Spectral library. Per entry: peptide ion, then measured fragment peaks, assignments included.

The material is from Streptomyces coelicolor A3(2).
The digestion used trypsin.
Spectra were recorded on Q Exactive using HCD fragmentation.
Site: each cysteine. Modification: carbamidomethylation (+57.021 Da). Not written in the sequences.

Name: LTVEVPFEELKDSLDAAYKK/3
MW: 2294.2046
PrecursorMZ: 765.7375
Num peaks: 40
120.08 28 imm. F
125.11 11
129.10 100 y1-H2O+
130.09 14 y1-NH3+
136.07 25 imm. Y
142.12 41
147.11 11 y1+
152.11 21
173.13 50 int TV-CO
183.11 23 int TV-H2O
187.14 52 a2+
197.13 59 b2-H2O+
201.12 75 int TV
215.14 47 b2+
217.13 37 int PF-CO
229.12 77 int VE
245.13 29 int PF
275.21 25 y2+
277.12 11 int FE
292.16 21 int YK
296.19 42 b3-H2O+
330.16 27 int TVE
374.17 24 int PFE
425.24 11 b4-H2O+
438.27 14 y3+
443.25 18 b4+
503.21 35 int PFEE
580.34 23 y5+
616.30 22 int PFEEL
695.37 6 y6+
755.38 6 y13++
829.42 12
877.45 84 y15++
895.48 18 y8+
926.98 12 y16++
927.48 23 y16++ isotope
992.00 12
1010.50 27 y9+
1041.03 12 y18++
1138.60 24 y10+
Conf.: 0.99

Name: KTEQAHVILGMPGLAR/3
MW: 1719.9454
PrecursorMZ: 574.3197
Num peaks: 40
101.07 14 imm. Q
110.07 100 imm. H
115.09 13
127.09 17 int PG-CO
129.10 81
143.12 38 int LG-CO
155.08 34 int PG
155.12 7
171.11 13 int LG
173.13 18
175.12 35 y1+
183.11 11
185.16 12
197.13 11
200.14 7
201.12 45
209.10 13 int AH
235.12 11
268.16 23 int PGL
325.66 19
334.18 31
339.20 16 int PGLA
339.66 16 b6-NH3++
348.17 58 b6++
397.71 18 b7++
416.26 12 y4+
496.28 26 y5-NH3+
513.31 58 y5+
541.26 7 b5-NH3+
558.28 16 b5+
644.35 12 y6+
695.34 45 b6+
701.37 58 y7+
794.41 11 b7+
814.46 55 y8+
830.39 13
849.43 7
883.55 7
927.54 29 y9+
1026.59 12
Conf.: 0.99

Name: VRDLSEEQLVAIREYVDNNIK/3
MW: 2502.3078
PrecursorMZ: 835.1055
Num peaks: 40
110.07 17
120.08 34 b2-NH3++
129.10 62 y1-H2O+
130.09 64 y1-NH3+
136.07 32 imm. Y
147.11 65 y1+
175.12 21
185.05 9
185.16 27
187.11 21
215.10 24
239.15 25 b2-NH3+
256.17 16 b2+
260.19 23 y2+
354.18 16 b3-NH3+
371.20 17 b3+
488.28 35 y4+
671.42 10
700.36 32 b6+
800.46 20
819.94 10 b14++
829.42 41 parent-NH3+++
830.40 15
847.41 9 y7-H2O+
915.48 20
938.01 19
951.00 17 b16++
957.46 41 b8+
960.02 17
1008.52 100 b17++
1014.55 10
1065.54 60 b18++
1070.54 17 b9+
1100.56 17
1108.57 27
1114.05 10 b19-NH3++
1122.56 68 b19++
1165.10 28
1179.10 10 b20++
1179.60 26 b20++ isotope
Conf.: 0.99

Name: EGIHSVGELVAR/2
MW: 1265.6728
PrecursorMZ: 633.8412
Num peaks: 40
110.07 100 imm. H
129.10 6
158.09 6 y1-NH3+
159.08 3 a2+
159.11 5 int SV-CO
169.06 4 b2-H2O+
175.12 19 y1+
179.09 4
187.07 9 b2+
187.11 4 int SV
207.09 3 int HS-H2O
225.10 13 int HS
229.13 4 y2-NH3+
246.16 4 y2+
251.15 4 int IH
276.14 3
286.14 3 int VGE
300.15 7 b3+
345.22 3 y3+
391.21 13
409.21 4 a4+
419.20 9 b4-H2O+
437.21 6 b4+
458.31 10 y4+
475.26 13 y9-H2O++
478.24 4
484.27 17 y9++
488.22 4
506.23 8 b5-H2O+
524.24 4 b5+
605.30 3 b6-H2O+
615.83 5
624.83 14 parent-H2O++
644.37 30 y6+
743.43 31 y7+
791.36 3 b8-H2O+
812.45 4 y8-H2O+
830.47 70 y8+
840.45 6
967.52 14 y9+
Conf.: 0.99